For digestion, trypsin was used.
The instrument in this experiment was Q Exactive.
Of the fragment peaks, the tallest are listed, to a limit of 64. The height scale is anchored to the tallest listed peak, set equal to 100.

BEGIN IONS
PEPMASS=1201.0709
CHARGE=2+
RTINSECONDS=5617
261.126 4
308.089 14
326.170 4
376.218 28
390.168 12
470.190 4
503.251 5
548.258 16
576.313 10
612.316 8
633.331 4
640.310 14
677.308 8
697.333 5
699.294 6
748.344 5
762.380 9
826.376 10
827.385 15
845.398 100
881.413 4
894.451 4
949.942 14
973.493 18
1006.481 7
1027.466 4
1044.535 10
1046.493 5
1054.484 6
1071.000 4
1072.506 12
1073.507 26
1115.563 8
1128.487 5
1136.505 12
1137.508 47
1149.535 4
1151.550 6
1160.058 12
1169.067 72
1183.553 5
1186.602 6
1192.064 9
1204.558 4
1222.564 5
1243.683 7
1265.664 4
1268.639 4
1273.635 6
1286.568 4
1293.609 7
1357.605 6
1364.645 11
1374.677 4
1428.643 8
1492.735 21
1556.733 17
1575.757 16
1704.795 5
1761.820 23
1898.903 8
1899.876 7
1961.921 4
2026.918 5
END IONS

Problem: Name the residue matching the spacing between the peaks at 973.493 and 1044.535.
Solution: The spacing comes out at 71.042. That corresponds to alanine (A), residue mass 71.037.

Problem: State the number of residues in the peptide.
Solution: Number of residues: 25.

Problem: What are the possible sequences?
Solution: LM(+15.99)ELHGEGGSTSAAAKPAEGDTGAK (prob. 99%)

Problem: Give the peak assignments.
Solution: 376.218 y(4), 677.308 y(7) +EGD, 748.344 y(8) +A, 845.398 y(9) +P, 973.493 y(10) +K, 1044.535 y(11) +A, 1115.563 y(12) +A, 1186.602 y(13) +A, 1273.635 y(14) +S, 1374.677 y(15) +T, 1575.757 y(18) +GGS, 1704.795 y(19) +E, 1761.820 y(20) +G, 881.413 y(20)^2, 949.942 y(21)^2 +H, 1006.481 y(22)^2 +L, 1071.000 y(23)^2 +E, 261.126 b(2) +LM(+15.99), 390.168 b(3) +E, 503.251 b(4) +L, 640.310 b(5) +H, 697.333 b(6) +G, 826.376 b(7) +E, 1128.487 b(11), 1286.568 b(13) +SA, 1357.605 b(14) +A, 1428.643 b(15) +A, 1556.733 b(16) +K, 326.170 b(3)-CH4SO, 576.313 b(5)-CH4SO, 633.331 b(6)-CH4SO, 762.380 b(7)-CH4SO, 1222.564 b(13)-CH4SO, 1293.609 b(14)-CH4SO, 1364.645 b(15)-CH4SO, 1492.735 b(16)-CH4SO, 1961.921 b(21)-CH4SO, 612.316 a(5), 1169.067 precursor-CH4SO^2, 1192.064 precursor-H2O^2, 470.190 int. PAEGD

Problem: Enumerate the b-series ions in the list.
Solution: b2, b3, b4, b5, b6, b7, b11, b13, b14, b15 and b16.